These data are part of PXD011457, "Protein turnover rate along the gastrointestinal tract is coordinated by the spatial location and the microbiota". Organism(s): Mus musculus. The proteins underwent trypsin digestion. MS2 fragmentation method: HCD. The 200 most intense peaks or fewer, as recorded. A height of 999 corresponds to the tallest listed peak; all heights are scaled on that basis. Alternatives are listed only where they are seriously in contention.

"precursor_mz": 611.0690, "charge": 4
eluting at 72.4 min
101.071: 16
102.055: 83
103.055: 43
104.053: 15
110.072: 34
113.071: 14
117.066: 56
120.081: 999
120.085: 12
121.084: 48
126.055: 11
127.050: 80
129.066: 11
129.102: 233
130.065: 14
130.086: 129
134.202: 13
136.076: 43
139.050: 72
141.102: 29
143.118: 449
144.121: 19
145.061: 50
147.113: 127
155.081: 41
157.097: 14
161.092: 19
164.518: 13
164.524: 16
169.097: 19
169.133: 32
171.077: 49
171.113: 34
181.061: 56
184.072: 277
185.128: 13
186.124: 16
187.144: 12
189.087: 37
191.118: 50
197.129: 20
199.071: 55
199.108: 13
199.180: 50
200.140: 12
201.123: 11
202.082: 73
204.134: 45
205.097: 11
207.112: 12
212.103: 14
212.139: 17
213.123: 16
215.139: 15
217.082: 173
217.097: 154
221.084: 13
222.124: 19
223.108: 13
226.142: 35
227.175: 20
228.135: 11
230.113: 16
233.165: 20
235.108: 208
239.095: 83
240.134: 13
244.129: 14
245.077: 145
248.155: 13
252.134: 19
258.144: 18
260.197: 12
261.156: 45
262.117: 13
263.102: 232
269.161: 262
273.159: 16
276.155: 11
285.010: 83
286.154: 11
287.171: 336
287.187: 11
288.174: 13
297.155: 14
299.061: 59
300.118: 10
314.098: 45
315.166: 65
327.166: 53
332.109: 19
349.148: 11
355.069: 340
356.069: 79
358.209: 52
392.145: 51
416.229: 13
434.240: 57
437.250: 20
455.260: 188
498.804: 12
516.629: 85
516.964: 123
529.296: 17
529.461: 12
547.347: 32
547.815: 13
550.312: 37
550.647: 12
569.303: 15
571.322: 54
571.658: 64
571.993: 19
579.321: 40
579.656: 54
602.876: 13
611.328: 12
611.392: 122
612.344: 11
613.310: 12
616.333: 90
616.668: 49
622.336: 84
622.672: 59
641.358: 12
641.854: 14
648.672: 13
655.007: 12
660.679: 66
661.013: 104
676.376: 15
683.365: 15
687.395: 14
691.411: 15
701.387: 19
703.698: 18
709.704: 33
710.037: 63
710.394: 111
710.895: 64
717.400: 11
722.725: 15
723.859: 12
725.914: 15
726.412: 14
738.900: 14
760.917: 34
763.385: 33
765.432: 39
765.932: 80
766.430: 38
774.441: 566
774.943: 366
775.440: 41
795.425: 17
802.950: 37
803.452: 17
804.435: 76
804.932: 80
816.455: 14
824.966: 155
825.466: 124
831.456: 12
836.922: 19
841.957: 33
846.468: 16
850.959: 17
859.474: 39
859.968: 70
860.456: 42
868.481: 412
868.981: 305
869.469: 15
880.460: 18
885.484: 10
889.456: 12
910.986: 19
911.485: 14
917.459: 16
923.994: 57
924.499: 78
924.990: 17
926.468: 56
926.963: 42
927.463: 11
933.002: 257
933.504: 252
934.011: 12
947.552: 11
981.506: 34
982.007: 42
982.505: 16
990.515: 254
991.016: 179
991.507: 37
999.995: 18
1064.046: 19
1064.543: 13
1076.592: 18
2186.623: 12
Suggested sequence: GSGIFDESTPVQTRQRLNPPGGK [0.99]
PTMs: none; Calculated monoisotopic mass: 2440.2459 Da; Precursor mass error: +0.4 ppm; Intensity explained: 72%; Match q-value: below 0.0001; Source protein: Jupiter microtubule associated homolog 2 (Jpt2, Q6PGH2); Protein positions: 68-90; Species: Mus musculus; Precursor neutral mass: 2440.247 Da; Order taken from the database: G1-S2, Q12-L17
Identified fragments:
y1	147.113
y2	204.134
y3	261.156
y4	358.209
y5	455.260
y5++	228.135
y6	569.303
y12++	676.376
y13++	725.914
y14++	774.441
y14+++	516.629
y15++	824.966
y15+++	550.312
y16++	868.481
y16+++	579.321
y17++	933.002
y17+++	622.336
y18++	990.515
y18+++	660.679
y19++	1064.046
y19+++	709.704
b2	145.061
b3	202.082
b4	315.166
y1-H2O	129.102
y1-NH3	130.086
y2-H2O	186.124
y3-NH3	244.129
y13-NH3++	717.400
y14-H2O++	765.432
y14-NH3++	765.932
y15-NH3++	816.455
y16-H2O++	859.474
y16-NH3++	859.968
y17-H2O++	923.994
y18-H2O++	981.506
b2-H2O	127.050
b3-H2O	184.072
b4-H2O	297.155
a2	117.066
a4	287.171
int(GI-CO)	143.118
int(PG)	155.081
int(ST-CO)	161.092
int(PV-CO)	169.133
int(ST-H2O)	171.077
int(GI)	171.113
int(ST)	189.087
int(PV)	197.129
int(ES-H2O)	199.071
int(TP)	199.108
int(NP)	212.103
int(ES)	217.082
int(QT)	230.113
int(FD-CO)	235.108
int(SGI-H2O)	240.134
int(DE)	245.077
int(PPG)	252.134
int(SGI)	258.144
int(FD)	263.102
int(DES-H2O)	314.098
int(DES)	332.109
int(FDE)	392.145
int(PVQTRQ)	710.394
imm. Q	101.071
imm. E	102.055
imm. F	120.081
imm. F isotope	121.084
int(GI-CO) isotope	144.121
a4 isotope	288.174
y14+++ isotope	516.964
y15+++ isotope	550.647
y16+++ isotope	579.656
y17+++ isotope	622.672
y18+++ isotope	661.013
y19+++ isotope	710.037
y13++ isotope	726.412
y14-NH3++ isotope	766.430
y14++ isotope	774.943
y14++ 2nd isotope	775.440
y15++ isotope	825.466
y16++ isotope	868.981
y17-H2O++ isotope	924.499
y17++ isotope	933.504
y17++ 2nd isotope	934.011
y18-H2O++ isotope	982.007
y18-H2O++ 2nd isotope	982.505
y18++ isotope	991.016
y19++ isotope	1064.543